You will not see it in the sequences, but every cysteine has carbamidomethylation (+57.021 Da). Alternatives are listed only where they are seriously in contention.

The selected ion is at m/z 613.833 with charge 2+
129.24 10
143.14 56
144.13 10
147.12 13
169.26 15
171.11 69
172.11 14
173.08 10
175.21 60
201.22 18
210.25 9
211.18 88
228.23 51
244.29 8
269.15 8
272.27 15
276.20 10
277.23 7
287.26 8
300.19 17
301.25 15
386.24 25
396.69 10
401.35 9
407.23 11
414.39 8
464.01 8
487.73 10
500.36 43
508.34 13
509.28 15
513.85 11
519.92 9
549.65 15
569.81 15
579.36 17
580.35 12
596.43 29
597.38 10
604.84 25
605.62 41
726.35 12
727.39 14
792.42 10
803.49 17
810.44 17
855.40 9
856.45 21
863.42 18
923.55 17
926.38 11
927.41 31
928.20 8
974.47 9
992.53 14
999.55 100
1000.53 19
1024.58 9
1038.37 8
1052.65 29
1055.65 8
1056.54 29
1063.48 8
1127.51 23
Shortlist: {"ARPVNNSALER": "98%"}
Formula: C50H87N19O17; Theoretical neutral mass: 1225.6527 Da; Bonds covered: 5 of 10; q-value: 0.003; Precursor neutral mass: 1225.651 Da; Order not shown by the fragments: A1-R2, P3-V4, N5-A8
Assigned peaks:
- 175.21: y1
- 210.25: b2-H2O
- 211.18: b2-NH3
- 228.23: b2
- 407.23: b4-NH3
- 500.36: y9(2+)
- 604.84: precursor-H2O(2+)
- 792.42: b8-H2O
- 803.49: y7
- 810.44: b8
- 923.55: b9
- 999.55: y9
- 1000.53: y9 13C
- 1024.58: a10
- 1052.65: b10

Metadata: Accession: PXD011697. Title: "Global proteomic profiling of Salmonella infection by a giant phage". Sample details: organism: Salmonella enterica serovar Typhimurium; material: cells; medium: M9CA medium with glucose. The protein sample was treated with trypsin for digestion. Note that the instrument was Orbitrap Fusion Lumos. Low-resolution MS/MS; allow 0.5 m/z on fragment masses.